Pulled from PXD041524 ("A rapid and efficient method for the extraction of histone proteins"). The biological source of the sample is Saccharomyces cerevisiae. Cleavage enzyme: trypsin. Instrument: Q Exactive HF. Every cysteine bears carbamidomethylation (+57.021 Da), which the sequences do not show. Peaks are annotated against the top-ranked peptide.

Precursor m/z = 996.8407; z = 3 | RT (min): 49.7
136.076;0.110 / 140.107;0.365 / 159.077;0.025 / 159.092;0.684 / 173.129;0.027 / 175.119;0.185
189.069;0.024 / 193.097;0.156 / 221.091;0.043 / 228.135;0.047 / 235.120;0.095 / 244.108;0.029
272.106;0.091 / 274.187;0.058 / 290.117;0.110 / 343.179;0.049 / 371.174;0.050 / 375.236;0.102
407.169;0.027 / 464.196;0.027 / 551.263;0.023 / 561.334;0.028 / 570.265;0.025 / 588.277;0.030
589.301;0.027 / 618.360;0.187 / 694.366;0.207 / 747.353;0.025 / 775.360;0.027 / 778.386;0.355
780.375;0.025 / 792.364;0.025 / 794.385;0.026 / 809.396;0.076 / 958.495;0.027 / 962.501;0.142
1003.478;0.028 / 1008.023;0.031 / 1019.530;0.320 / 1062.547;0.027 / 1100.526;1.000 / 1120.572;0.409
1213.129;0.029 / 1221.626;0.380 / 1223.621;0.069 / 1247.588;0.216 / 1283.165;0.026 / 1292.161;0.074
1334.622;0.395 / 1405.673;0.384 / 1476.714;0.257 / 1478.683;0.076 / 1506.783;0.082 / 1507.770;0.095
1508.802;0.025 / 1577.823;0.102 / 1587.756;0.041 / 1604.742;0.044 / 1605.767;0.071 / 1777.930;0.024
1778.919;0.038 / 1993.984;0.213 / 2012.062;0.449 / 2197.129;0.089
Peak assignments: 136.076 [Y immonium] | 159.077 [int GT] | 159.092 [W immonium] | 175.119 [y1] | 193.097 [a2] | 221.091 [b2] | 228.135 [int NL] | 235.120 [int PH] | 244.108 [int WG] | 274.187 [y2] | 375.236 [y3] | 407.169 [b3] | 464.196 [b4] | 561.334 [y5] | 618.360 [y6] | 694.366 [y12-H2O^2] | 778.386 [y7] | 792.364 [b7] | 962.501 [y8] | 1019.530 [y9] | 1120.572 [y10] | 1221.626 [y11] | 1283.165 [y24-NH3^2] | 1506.783 [y13] | 1577.823 [y14] | 1777.930 [y16] | 1778.919 [y16+i] | 2012.062 [y18] | 2197.129 [y20]
First choice: GYWGTNLGQPHSLATK[+56.0262]TTGK[+56.0262]CGSVTVR (good)
Formula: C130H206N38O41S
Theoretical neutral mass: 2987.4923 Da
Protein's organism: Saccharomyces cerevisiae